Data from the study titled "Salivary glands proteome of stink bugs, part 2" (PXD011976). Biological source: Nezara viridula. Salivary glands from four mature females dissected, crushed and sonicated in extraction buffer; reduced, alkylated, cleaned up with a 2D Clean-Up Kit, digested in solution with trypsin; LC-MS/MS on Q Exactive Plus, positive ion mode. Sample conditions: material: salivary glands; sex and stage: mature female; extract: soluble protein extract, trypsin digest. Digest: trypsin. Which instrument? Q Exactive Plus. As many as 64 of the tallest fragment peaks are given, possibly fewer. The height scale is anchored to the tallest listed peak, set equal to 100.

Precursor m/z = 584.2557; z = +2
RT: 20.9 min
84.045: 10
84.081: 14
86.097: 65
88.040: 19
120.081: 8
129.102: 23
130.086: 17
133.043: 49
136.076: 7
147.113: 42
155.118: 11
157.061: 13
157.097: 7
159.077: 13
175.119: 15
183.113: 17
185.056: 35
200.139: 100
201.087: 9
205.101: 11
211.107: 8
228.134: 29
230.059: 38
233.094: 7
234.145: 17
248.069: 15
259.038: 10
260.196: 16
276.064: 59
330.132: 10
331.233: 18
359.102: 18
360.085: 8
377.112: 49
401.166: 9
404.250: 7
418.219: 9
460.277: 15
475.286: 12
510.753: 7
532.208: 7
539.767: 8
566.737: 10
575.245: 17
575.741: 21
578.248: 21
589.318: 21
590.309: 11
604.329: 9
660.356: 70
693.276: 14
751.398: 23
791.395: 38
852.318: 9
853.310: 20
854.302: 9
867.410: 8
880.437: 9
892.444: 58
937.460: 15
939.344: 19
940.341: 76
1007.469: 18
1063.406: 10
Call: C(+57.02)DTMAEEALK
Match probability: 99%
Other candidates: none close
PTMs: carbamidomethylation on C1
Formula: C46H78N12O19S2
Calculated mass: 1166.4948 Da
Precursor error: +1.8 ppm
Explained intensity: 53%
Cleavages seen: 9 of 9
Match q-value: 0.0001
Source protein: Valine--tRNA ligase (NEZAVI_LOCUS2904, A0A9P0H341)
Protein positions: 464-473
Protein's organism: Nezara viridula
Stretches of unproven order: none
Explained peaks: imm E-H2O at 84.045, imm K-NH3 at 84.081, imm L/I at 86.097, imm D at 88.040, y1-H2O at 129.102, y1-NH3 at 130.086, a1 at 133.043, y1 at 147.113, int. AE at 201.087, int. TM-CO at 205.101, int. TM at 233.094, a2 at 248.069, y2 at 260.196, b2 at 276.064, int. AEE at 330.132, y3 at 331.233, b3-H2O at 359.102, b3 at 377.112, int. AEEA at 401.166, y4 at 460.277, parent-H2O²⁺ at 575.245, parent-NH3²⁺ at 575.741, y5 at 589.318, y6 at 660.356, y7 at 791.395, y8 at 892.444, y9 at 1007.469